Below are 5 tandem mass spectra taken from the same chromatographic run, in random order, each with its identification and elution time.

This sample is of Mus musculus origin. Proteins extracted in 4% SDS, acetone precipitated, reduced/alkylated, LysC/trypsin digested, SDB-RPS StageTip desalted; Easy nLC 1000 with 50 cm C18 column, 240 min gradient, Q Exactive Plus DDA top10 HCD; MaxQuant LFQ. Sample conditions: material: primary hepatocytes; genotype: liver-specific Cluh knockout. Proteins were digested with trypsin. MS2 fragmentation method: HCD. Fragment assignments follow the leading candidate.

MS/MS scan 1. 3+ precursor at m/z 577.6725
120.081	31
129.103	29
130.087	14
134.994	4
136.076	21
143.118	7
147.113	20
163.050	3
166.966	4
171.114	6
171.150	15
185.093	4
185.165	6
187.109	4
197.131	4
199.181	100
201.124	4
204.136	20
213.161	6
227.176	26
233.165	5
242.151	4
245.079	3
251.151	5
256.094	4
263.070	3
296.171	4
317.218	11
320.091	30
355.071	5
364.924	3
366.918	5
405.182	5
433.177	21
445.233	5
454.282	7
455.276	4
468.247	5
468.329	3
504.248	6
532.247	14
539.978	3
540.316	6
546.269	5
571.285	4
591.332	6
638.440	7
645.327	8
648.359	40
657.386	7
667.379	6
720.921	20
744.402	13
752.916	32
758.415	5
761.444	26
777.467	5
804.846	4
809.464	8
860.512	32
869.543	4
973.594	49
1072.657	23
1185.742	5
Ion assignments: 147.113 -> y1 +K, 204.136 -> y2 +G, 317.218 -> y3 +L, 454.282 -> y4 +H, 591.332 -> y5 +H, 296.171 -> y5(2+), 648.359 -> y6 +G, 761.444 -> y7 +L, 860.512 -> y8 +V, 973.594 -> y9 +I, 1072.657 -> y10 +V, 1185.742 -> y11 +I, 752.916 -> y14(2+) +GN[Deamidated]M[Oxidation], 809.464 -> y15(2+) +L, 539.978 -> y15(3+), 227.176 -> b2 +LL, 546.269 -> b5 +GN[Deamidated]M[Oxidation], 758.415 -> b7 +IV, 129.103 -> y1-18, 130.087 -> y1-17, 187.109 -> y2-17, 744.402 -> y7-17, 720.921 -> y14-64(2+), 777.467 -> y15-64(2+), 199.181 -> a2, 143.118 -> int LG-28, 171.114 -> int LG, 185.165 -> int IV-28, 213.161 -> int IV, 251.151 -> int HL, 263.070 -> int N[Deamidated]M[Oxidation], 320.091 -> int GN[Deamidated]M[Oxidation], 433.177 -> int LGN[Deamidated]M[Oxidation], 445.233 -> int LGHH, 540.316 -> y15(3+) isotope
Best candidate: LLGN[Deamidated]M[Oxidation]IVIVLGHHLGK - 95%
RT (min): 165.3

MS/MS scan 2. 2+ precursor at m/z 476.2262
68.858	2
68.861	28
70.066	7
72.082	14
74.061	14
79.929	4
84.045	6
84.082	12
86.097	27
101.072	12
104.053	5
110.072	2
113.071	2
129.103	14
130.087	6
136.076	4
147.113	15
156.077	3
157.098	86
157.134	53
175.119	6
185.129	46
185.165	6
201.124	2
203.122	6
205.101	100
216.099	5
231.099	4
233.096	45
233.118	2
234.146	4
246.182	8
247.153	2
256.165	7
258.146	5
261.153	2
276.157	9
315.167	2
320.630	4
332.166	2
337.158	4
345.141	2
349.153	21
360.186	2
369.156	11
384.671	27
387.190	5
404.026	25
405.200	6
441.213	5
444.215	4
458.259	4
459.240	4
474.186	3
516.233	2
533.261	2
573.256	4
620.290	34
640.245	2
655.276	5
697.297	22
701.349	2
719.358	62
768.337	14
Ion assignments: 147.113 -> y1 +K, 276.157 -> y2 +E, 405.200 -> y3 +Q[Deamidated], 533.261 -> y4 +Q, 620.290 -> y5 +S, 719.358 -> y6 +V, 360.186 -> y6(2+), 233.096 -> b2 +TM, 332.166 -> b3 +V, 129.103 -> y1-18, 130.087 -> y1-17, 258.146 -> y2-18, 387.190 -> y3-18, 516.233 -> y4-17, 701.349 -> y6-18, 74.061 -> a1, 205.101 -> a2, 315.167 -> int VSQ, 345.141 -> int SQQ[Deamidated], 474.186 -> int SQQ[Deamidated]E, 72.082 -> Imm-V, 84.045 -> Imm-E-18, 84.082 -> Imm-K-17, 101.072 -> Imm-Q, 104.053 -> Imm-M
Best candidate: TMVSQQ[Deamidated]EK - 98%
RT (min): 17.8

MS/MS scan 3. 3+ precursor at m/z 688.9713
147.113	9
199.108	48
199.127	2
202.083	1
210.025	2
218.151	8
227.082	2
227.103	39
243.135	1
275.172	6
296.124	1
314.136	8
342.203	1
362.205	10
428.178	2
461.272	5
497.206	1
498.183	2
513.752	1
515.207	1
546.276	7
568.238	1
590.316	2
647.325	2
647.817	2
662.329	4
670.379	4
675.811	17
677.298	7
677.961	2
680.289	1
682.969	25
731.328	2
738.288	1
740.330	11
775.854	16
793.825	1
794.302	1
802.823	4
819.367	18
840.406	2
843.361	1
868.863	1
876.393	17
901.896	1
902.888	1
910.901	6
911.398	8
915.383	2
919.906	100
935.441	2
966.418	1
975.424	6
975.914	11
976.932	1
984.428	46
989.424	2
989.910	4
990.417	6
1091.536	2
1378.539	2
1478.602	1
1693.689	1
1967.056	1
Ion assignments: 147.113 -> y1 +K, 218.151 -> y2 +A, 275.172 -> y3 +G, 362.205 -> y4 +S, 461.272 -> y5 +V, 590.316 -> y6 +Q[Deamidated], 935.441 -> y9 +SEE, 1091.536 -> y10 +R, 546.276 -> y10(2+), 675.811 -> y13(2+) +GSD, 740.330 -> y14(2+) +E, 775.854 -> y15(2+) +A, 819.367 -> y16(2+) +S, 876.393 -> y17(2+) +N, 919.906 -> y18(2+) +S, 984.428 -> y19(2+) +E, 227.103 -> b2 +PE, 314.136 -> b3 +S, 428.178 -> b4 +N, 515.207 -> b5 +S, 802.823 -> b15(2+), 731.328 -> y14-18(2+), 910.901 -> y18-18(2+), 911.398 -> y18-17(2+), 975.424 -> y19-18(2+), 975.914 -> y19-17(2+), 296.124 -> b3-18, 497.206 -> b5-18, 498.183 -> b5-17, 568.238 -> b6-18, 793.825 -> b15-18(2+), 794.302 -> b15-17(2+), 843.361 -> b16-18(2+), 915.383 -> b18-18(2+), 199.108 -> a2, 682.969 -> p-18(3+), 202.083 -> int SN
Best candidate: PESNSAEGSDRSEEQ[Deamidated]VSGAK - 99%
RT (min): 23.0

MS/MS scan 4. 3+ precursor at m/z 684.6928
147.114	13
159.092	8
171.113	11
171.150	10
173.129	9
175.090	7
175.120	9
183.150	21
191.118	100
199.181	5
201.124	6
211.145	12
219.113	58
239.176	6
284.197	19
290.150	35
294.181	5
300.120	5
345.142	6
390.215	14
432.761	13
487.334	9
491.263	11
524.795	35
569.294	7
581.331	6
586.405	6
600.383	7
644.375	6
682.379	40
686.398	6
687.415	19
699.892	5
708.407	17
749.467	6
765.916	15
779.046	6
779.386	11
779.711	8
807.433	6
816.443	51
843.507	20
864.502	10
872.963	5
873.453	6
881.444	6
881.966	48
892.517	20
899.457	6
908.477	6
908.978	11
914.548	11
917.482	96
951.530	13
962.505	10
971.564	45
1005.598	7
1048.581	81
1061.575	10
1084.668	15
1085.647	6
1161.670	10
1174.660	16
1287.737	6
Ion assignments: 147.114 -> y1 +K, 390.215 -> y3 +GW, 491.263 -> y4 +T, 962.505 -> y8, 1061.575 -> y9 +V, 1174.660 -> y10 +L, 1287.737 -> y11 +I, 644.375 -> y11(2+), 708.407 -> y12(2+) +Q, 765.916 -> y13(2+) +N[Deamidated], 816.443 -> y14(2+) +T, 881.966 -> y15(2+) +M, 917.482 -> y16(2+) +A, 219.113 -> b2 +AF, 290.150 -> b3 +A, 699.892 -> y12-17(2+), 807.433 -> y14-18(2+), 872.963 -> y15-18(2+), 873.453 -> y15-17(2+), 908.477 -> y16-18(2+), 908.978 -> y16-17(2+), 191.118 -> a2, 173.129 -> int VT-28, 201.124 -> int VT, 345.142 -> int TN[Deamidated]Q, 159.092 -> Imm-W
Best candidate: AFAMTN[Deamidated]QILVERSVTGWK - 95% or AFAMTNQ[Deamidated]ILVERSVTGWK - 5%
The site of the modification is ambiguous.
RT (min): 157.3

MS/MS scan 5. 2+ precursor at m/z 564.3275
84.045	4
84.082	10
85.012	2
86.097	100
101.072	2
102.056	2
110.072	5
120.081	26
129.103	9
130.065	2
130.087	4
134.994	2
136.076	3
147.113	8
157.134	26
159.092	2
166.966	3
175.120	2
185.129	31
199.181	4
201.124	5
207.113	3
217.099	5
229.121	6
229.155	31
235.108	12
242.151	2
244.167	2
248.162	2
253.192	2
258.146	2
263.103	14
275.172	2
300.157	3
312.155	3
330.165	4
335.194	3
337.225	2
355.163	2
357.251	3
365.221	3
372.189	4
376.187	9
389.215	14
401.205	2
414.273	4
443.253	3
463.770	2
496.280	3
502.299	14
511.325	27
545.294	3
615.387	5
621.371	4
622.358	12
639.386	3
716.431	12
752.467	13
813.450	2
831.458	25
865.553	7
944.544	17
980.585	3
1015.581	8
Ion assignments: 147.113 -> y1 +K, 357.251 -> y3 +PI, 414.273 -> y4 +G, 511.325 -> y5 +P, 639.386 -> y6 +Q, 752.467 -> y7 +I, 865.553 -> y8 +I, 980.585 -> y9 +N[Deamidated], 263.103 -> b2 +FN[Deamidated], 376.187 -> b3 +I, 129.103 -> y1-18, 130.087 -> y1-17, 622.358 -> y6-17, 235.108 -> a2, 201.124 -> int N[Deamidated]I-28, 229.121 -> int N[Deamidated]I, 242.151 -> int IQ, 365.221 -> int PGPI, 84.045 -> Imm-Q-17, 84.082 -> Imm-K-17, 86.097 -> Imm-L/I, 101.072 -> Imm-Q, 120.081 -> Imm-F
Best candidate: FN[Deamidated]IIQPGPIK - 99%
RT (min): 127.2